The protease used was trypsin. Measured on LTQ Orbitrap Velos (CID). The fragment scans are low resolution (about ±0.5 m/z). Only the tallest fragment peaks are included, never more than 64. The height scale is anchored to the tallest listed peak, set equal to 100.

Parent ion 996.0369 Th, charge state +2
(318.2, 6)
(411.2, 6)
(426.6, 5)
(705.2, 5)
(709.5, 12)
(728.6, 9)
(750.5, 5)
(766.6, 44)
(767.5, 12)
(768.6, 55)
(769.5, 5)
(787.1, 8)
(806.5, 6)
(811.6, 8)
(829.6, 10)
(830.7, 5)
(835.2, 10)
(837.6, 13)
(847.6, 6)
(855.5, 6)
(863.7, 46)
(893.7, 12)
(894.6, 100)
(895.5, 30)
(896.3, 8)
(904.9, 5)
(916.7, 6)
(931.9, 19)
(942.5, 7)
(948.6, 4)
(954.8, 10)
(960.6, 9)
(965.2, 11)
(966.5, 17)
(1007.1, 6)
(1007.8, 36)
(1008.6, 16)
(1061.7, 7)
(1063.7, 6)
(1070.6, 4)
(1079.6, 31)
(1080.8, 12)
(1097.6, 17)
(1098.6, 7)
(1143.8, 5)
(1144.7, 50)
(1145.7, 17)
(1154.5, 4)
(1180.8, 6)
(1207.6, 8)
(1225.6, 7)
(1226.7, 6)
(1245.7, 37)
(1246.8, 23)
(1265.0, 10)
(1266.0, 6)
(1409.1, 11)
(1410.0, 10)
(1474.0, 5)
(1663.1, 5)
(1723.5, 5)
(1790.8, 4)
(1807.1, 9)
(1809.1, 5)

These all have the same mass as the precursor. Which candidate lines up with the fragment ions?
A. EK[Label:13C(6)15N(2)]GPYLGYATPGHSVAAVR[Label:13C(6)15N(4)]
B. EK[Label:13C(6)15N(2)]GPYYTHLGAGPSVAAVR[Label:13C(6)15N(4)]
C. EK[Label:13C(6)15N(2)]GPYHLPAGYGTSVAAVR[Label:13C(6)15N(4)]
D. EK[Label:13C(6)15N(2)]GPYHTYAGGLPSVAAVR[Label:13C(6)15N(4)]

B fits best. A count of matched b and y ions gives 9 for A, 18 for B, 8 for C and 9 for D.

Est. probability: 99%
Fragment ions:
y(7)+	709.5
y(8)+	766.6
y(9)+	837.6
y(10)+	894.6
y(11)+	1007.8
y(12)+	1144.7
y(13)+	1245.7
y(14)++	705.2
y(16)++	835.2
y(17)++	863.7
y(18)++	931.9
b(7)+	847.6
b(9)+	1097.6
b(11)+	1225.6
b(18)+	1807.1
b(6)-H2O+	728.6
b(7)-H2O+	829.6
b(8)-H2O+	966.5
b(9)-H2O+	1079.6
b(11)-H2O+	1207.6
y(8)+ M+1	767.5
b(7)-H2O+ M+1	830.7
y(10)+ M+1	895.5
y(11)+ M+1	1008.6
b(9)-H2O+ M+1	1080.8
b(9)+ M+1	1098.6
y(12)+ M+1	1145.7
b(11)+ M+1	1226.7
y(13)+ M+1	1246.8